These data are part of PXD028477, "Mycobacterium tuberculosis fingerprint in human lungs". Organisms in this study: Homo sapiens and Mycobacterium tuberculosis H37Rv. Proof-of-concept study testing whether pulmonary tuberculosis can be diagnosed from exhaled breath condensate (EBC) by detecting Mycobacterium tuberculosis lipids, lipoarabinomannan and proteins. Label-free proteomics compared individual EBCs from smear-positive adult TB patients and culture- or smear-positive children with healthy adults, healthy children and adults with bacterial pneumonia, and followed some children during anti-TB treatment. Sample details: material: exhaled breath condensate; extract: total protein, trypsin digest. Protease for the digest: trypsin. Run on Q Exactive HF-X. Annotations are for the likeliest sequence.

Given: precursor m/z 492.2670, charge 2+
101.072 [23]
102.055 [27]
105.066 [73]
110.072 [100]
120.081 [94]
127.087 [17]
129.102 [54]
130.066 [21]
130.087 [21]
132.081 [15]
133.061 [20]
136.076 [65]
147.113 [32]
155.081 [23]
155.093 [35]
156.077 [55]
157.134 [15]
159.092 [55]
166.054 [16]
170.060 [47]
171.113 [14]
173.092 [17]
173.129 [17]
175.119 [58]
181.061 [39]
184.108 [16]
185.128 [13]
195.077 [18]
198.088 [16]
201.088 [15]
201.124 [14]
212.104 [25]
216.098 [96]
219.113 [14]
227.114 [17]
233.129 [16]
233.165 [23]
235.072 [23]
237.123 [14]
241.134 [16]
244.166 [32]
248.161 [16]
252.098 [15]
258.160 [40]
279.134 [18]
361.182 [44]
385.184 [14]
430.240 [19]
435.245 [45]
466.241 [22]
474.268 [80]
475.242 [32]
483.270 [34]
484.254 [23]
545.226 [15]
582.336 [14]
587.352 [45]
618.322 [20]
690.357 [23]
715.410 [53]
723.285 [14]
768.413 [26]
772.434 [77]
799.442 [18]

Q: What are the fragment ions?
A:
* 175.119 = y1 +R
* 361.182 = y3 +GE
* 474.268 = y4 +L
* 587.352 = y5 +L
* 715.410 = y6 +Q
* 772.434 = y7 +G
* 435.245 = y8^2 +P
* 212.104 = b2 +NP
* 195.077 = b2-NH3
* 252.098 = b3-NH3
* 184.108 = a2
* 101.072 = imm Q
* 102.055 = imm E

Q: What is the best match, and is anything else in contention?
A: NPGQLLGER
Posterior probability: 0.99

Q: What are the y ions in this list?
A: y1, y3, y4, y5, y6, y7 and y8.

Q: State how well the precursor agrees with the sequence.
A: Since the calculated m/z is 492.2671, the error works out to -0.1 ppm.